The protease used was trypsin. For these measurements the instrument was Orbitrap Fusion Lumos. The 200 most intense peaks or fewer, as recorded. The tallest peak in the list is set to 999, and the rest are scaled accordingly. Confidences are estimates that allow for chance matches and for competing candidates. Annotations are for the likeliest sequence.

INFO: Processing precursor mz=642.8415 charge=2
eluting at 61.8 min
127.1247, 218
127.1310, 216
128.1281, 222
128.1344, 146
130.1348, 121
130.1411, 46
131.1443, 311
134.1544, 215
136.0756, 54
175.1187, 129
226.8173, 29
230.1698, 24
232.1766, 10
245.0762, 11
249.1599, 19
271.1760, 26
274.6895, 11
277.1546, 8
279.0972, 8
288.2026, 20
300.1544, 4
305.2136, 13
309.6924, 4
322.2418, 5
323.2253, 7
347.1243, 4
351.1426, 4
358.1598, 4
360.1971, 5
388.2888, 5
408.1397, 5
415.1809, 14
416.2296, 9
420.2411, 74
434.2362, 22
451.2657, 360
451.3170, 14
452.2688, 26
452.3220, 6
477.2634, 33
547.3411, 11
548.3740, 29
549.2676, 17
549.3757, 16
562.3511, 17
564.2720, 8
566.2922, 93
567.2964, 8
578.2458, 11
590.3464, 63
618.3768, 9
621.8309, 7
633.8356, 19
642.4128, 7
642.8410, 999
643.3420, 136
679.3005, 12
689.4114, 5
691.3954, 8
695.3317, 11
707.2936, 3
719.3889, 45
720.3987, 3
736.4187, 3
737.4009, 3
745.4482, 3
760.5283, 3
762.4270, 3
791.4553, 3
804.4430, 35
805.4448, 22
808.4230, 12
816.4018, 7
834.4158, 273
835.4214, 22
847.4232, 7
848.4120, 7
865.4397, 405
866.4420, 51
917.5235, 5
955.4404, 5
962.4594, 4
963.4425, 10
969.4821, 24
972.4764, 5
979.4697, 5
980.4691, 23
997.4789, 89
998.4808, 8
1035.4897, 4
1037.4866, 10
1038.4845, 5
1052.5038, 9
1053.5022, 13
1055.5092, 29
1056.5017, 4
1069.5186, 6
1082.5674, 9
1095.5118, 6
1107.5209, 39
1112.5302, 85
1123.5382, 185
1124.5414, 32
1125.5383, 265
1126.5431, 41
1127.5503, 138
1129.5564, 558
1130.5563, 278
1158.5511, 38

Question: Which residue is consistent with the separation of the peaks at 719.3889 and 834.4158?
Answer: The separation is 115.0269, consistent with aspartate (D) at residue mass 115.0269.

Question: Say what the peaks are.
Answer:
| m/z | ion |
|---|---|
| 175.12 | y1 |
| 288.20 | y2 |
| 451.27 | y3 |
| 566.29 | y4 |
| 695.33 | y5 |
| 808.42 | y6 |
| 865.44 | y7 |
| 420.24 | b1 |
| 477.26 | b2 |
| 590.35 | b3 |
| 719.39 | b4 |
| 834.42 | b5 |
| 997.48 | b6 |
| 271.18 | y2-NH3 |
| 434.24 | y3-NH3 |
| 549.27 | y4-NH3 |
| 847.42 | y7-H2O |
| 848.41 | y7-NH3 |
| 816.40 | b5-H2O |
| 979.47 | b6-H2O |
| 562.35 | a3 |
| 691.40 | a4 |
| 969.48 | a6 |
| 633.84 | p-H2O^2 |
| 642.84 | p^2 |
| 245.08 | int(ED) |
| 249.16 | int(YI-CO) |
| 277.15 | int(YI) |
| 279.10 | int(DY) |
| 300.15 | int(GLE) |
| 358.16 | int(LED) |
| 408.14 | int(EDY) |
| 415.18 | int(GLED) |
| 136.08 | immonium Y |
| 305.21 | tag ion |
| 127.12 | reporter ion |
| 127.13 | reporter ion |
| 128.13 | reporter ion |
| 128.13 | reporter ion |
| 130.13 | reporter ion |
| 130.14 | reporter ion |
| 131.14 | reporter ion |
| 134.15 | reporter ion |
| 452.27 | y3 isotope |
| 567.30 | y4 isotope |
| 643.34 | p^2 isotope |
| 720.40 | b4 isotope |
| 835.42 | b5 isotope |
| 866.44 | y7 isotope |
| 998.48 | b6 isotope |

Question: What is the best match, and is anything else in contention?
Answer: (tmtpro)-DGLEDYIR
Posterior probability: 99%
Alternative assignments: n/a

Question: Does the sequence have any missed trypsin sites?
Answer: Count: 0.

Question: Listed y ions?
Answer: y1, y2, y3, y4, y5, y6 and y7.

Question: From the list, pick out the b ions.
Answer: b1, b2, b3, b4, b5 and b6.

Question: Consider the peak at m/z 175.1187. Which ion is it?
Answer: m/z 175.1187 corresponds to y1, i.e. the last residue (R), charge 1+.